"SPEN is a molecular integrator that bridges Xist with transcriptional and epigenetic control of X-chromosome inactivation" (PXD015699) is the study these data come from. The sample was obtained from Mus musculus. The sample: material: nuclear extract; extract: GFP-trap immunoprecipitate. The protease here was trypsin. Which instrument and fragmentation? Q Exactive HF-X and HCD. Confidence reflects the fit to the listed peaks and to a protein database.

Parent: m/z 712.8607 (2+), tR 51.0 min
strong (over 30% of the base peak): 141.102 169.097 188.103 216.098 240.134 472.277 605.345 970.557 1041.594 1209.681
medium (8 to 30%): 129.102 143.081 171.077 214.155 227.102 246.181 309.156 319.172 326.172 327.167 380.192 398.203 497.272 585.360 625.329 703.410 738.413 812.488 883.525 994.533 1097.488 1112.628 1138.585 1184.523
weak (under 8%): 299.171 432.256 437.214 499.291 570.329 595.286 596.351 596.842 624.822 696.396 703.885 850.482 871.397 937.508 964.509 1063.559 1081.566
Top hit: ASQGSGSFGTILGSR
Estimated confidence: very likely
Calculated mass: 1423.7056 Da
Share of listed intensity explained: 9%
Bonds covered: 8 of 14
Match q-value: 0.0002
Source protein: Ubiquitin carboxyl-terminal hydrolase 37 (Usp37, Q8C0R0)
Location: 113-127
Species: Mus musculus
Observed mass: 1423.707 Da
Order not fixed by the main ion series: A1-Q3, G9-I11, G13-R15
Fragment assignments: 319.172 (y_3); 432.256 (y_4); 624.822 (y_13-H2O++); 703.410 (y_7); 850.482 (y_8); 937.508 (y_9); 994.533 (y_10); 1063.559 (y_11-H2O); 1081.566 (y_11); 1138.585 (y_12)